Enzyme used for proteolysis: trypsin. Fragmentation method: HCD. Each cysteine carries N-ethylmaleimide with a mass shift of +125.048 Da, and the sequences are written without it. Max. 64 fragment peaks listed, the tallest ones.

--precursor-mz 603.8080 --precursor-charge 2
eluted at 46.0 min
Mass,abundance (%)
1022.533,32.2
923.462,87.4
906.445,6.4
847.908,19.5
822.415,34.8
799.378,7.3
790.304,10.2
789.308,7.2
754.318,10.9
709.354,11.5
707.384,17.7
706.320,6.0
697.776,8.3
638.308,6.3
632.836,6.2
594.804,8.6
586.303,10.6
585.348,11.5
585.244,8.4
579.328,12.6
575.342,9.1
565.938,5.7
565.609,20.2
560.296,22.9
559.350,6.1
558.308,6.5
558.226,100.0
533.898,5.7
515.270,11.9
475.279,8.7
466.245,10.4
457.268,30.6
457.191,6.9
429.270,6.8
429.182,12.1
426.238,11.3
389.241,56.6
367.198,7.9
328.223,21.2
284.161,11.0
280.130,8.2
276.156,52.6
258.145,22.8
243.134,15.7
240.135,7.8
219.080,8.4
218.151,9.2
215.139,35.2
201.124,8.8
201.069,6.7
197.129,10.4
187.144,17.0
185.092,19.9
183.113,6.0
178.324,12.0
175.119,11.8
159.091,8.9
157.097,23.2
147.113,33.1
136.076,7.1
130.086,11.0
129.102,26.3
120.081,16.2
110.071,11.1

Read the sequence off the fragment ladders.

Precursor m/z 603.8080, charge 2+, neutral mass 1205.601 Da.

y ions: C-terminus first, starting mass water plus a proton (19.018):
y1 175.119: +156.101 = R
y3 466.245: +291.126 = a gap that could be Q + Y
y4 579.328: +113.083 = L/I
y5 707.384: +128.056 = Q
y6 822.415: +115.031 = D
y7 923.462: +101.047 = T
y8 1022.533: +99.071 = V
Going from the last y ion to the whole peptide (MH+): 184.08 = a gap that could be P + S

b ions in order from the N-terminus, measured from a proton (1.007):
b2 185.092: +184.085 = a gap that could be P + S
b3 284.161: +99.069 = V

From these steps alone: (184.085 Da)VTDQL(291.126 Da)R. Mass does not tell L from I, so L stands for either.

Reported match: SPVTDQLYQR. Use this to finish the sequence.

- SP: calculated 184.085, observed 184.085
- YQ: calculated 291.122, observed 291.126
Calculated mass 1205.604 Da; observed 1205.601 Da.

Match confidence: almost certain
Labelled peaks:
mz,ion
136.076,immonium Y
157.097,a2+
175.119,y1+
185.092,b2+
284.161,b3+
367.198,b4-H2O+
466.245,y3+
560.296,y9++
579.328,y4+
594.804,precursor-H2O++
707.384,y5+
822.415,y6+
906.445,y7-NH3+
923.462,y7+
1022.533,y8+